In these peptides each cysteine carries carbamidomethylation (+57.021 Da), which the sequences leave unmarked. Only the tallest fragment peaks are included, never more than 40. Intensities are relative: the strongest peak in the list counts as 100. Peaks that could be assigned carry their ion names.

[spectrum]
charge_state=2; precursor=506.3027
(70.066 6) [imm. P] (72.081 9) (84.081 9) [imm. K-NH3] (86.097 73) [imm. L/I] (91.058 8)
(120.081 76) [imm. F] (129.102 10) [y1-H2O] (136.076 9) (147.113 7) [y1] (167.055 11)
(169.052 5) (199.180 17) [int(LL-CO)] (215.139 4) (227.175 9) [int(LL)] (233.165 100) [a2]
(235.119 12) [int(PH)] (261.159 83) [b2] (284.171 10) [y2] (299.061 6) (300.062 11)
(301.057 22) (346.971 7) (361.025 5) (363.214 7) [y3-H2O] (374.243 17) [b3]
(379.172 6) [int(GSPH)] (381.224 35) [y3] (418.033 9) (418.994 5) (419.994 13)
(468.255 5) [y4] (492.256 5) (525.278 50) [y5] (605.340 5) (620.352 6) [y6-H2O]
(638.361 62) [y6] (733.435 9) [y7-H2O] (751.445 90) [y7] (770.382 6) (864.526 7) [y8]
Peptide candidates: {"FLLLGSPHK": "high"}
PTMs: none | Error: -0.4 ppm | Matched intensity: 84% | Bonds covered: 8 of 8 | Species: Nitrososphaera viennensis | Precursor neutral mass: 1010.591 Da

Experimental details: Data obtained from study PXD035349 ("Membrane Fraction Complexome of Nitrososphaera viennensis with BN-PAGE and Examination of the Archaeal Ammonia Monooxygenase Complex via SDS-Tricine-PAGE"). The biological material was derived from Nitrososphaera viennensis EN76. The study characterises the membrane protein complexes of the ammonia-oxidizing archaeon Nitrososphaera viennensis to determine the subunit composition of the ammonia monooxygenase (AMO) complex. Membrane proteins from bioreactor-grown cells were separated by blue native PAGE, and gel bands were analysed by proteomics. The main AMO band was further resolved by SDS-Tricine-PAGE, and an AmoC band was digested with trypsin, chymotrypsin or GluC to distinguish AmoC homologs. Conditions of this sample: strain: EN76; material: membrane fraction; medium: freshwater medium with ammonium chloride and pyruvate; setting: continuous bioreactor culture; extract: n-dodecyl-beta-D-maltoside solubilised membrane proteins, gel bands. Proteins were cut into peptides with trypsin. Spectrometer: Q Exactive HF. These are deconvoluted peaks, so an ion of higher charge, the precursor included, can appear at its 1+ m/z.